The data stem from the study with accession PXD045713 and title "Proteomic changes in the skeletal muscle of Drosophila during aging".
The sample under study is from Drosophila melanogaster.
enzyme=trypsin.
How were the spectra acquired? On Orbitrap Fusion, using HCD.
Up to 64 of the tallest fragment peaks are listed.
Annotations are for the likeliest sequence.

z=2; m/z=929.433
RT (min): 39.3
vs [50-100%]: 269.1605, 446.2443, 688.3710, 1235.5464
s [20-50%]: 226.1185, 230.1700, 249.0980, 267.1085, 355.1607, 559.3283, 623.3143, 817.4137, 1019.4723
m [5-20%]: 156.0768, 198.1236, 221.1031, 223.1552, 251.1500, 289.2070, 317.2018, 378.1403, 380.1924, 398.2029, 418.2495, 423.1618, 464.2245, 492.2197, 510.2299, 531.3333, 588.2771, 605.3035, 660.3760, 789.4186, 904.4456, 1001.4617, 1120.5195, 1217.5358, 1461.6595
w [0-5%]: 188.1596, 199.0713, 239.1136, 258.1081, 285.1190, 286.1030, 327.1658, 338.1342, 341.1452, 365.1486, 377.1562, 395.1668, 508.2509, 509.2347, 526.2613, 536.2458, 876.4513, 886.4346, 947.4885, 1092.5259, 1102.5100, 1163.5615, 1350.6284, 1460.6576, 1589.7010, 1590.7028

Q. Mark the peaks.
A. int(PQ-CO) = 198.1236, int(PQ) = 226.1185, tag ion = 230.1700, int(EH-CO) = 239.1136, int(EH-H2O) = 249.0980, y2-H2O+ = 251.1500, int(QE) = 258.1081, int(EH) = 267.1085, y2+ = 269.1605, a1+ = 289.2070, b1+ = 317.2018, int(DPQ) = 341.1452, int(PQE) = 355.1607, int(QEH-H2O) = 377.1562, y3-H2O+ = 380.1924, int(QEH) = 395.1668, y3+ = 398.2029, a2+ = 418.2495, b2+ = 446.2443, int(PQEH) = 492.2197, y4-H2O+ = 508.2509, y4-NH3+ = 509.2347, y4+ = 526.2613, a3+ = 531.3333, b3+ = 559.3283, y5-H2O+ = 605.3035, y5+ = 623.3143, a4+ = 660.3760, b4+ = 688.3710, a5+ = 789.4186, b5+ = 817.4137, a6+ = 876.4513, b6-H2O+ = 886.4346, b6+ = 904.4456, b7-H2O+ = 1001.4617, b7+ = 1019.4723, a8+ = 1092.5259, b8-H2O+ = 1102.5100, b8+ = 1120.5195, b9-H2O+ = 1217.5358, b9+ = 1235.5464, b11+ = 1460.6576, b11+ isotope = 1461.6595, b12+ = 1589.7010, b12+ isotope = 1590.7028

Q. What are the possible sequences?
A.
1. (tmt)-SELEESDTDPQEHI: 99%